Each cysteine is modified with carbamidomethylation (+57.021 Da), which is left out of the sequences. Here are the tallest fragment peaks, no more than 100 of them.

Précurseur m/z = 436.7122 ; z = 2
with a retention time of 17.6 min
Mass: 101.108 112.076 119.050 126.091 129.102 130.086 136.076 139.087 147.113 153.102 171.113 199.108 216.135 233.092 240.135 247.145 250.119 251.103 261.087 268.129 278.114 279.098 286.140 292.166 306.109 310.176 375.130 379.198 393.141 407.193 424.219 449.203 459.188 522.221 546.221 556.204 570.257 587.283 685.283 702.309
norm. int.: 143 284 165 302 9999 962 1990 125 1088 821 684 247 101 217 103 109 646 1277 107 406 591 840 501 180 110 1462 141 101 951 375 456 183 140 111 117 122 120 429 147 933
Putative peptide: GIDYNYK
Probability correct: 40%
Close rivals: GIDYYNK - 35%
Annotation (best match):
ion	m/z
imm(K)	101.108
y1-H2O	129.102
y1-NH3	130.086
imm(Y)	136.076
y1	147.113
b2-H2O	153.102
b2	171.113
b3-H2O	268.129
b3	286.140
y2-H2O	292.166
y2	310.176
DYN internal	393.141
y3-NH3	407.193
y3	424.219
b4	449.203
b5-NH3	546.221
DYNY internal	556.204
y4-NH3	570.257
y4	587.283
y5-NH3	685.283
y5	702.309

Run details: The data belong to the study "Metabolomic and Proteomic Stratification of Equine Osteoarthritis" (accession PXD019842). Derived from Equus caballus. Conditions of this sample: material: synovial fluid; extract: ProteoMiner depleted. The digesting enzyme was trypsin. Instrument used: Q Exactive.